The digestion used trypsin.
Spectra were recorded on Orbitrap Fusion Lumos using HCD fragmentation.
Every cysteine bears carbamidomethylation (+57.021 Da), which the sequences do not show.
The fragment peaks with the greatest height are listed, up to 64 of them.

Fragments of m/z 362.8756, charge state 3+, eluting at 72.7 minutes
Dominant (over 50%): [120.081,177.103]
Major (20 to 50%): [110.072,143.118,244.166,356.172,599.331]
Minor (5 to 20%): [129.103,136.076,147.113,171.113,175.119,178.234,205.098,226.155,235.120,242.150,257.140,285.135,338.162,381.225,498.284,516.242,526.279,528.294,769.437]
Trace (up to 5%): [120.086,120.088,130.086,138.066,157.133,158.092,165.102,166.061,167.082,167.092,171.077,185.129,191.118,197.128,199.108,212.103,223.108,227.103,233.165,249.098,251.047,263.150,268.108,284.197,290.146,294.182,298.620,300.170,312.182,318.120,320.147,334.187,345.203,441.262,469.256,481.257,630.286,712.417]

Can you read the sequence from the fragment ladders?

Charge 3+ and m/z 362.8756 put the neutral mass of the precursor at 1085.605 Da.

y series, C-terminal end first, starting from the mass of water plus a proton (19.018):
y1 147.113: +128.095 = K
y2 244.166: +97.053 = P
y3 381.225: +137.059 = H
y4 528.294: +147.069 = F
y5 599.331: +71.037 = A
y6 712.417: +113.086 = L/I
y7 769.437: +57.020 = G
Gap between the last y ion and the whole peptide (MH+): 317.18 = an open gap

From these steps alone: <317.18>GLAFHPK. L stands for leucine or isoleucine, which have the same mass.

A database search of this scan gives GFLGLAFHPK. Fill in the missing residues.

GFL accounts for the 317.18 gap (calc. 317.174).
Peptide mass: 1085.602 Da (calculated).

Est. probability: 99%
Peak annotations:
- immonium H, 110.072
- immonium F, 120.081
- y1-H2O, 129.103
- y1-NH3, 130.086
- int. LG-CO, 143.118
- y1, 147.113
- int. LA-CO, 157.133
- int. LG, 171.113
- a2, 177.103
- int. LA, 185.129
- y3^2, 191.118
- b2, 205.098
- y2-H2O, 226.155
- int. HP, 235.120
- int. GLA, 242.150
- y2, 244.166
- int. FH-CO, 257.140
- int. LGL, 284.197
- int. FH, 285.135
- y5^2, 300.170
- int. AFH, 356.172
- y3, 381.225
- int. LAFH, 469.256
- y4, 528.294
- y5, 599.331
- y6, 712.417
- y7, 769.437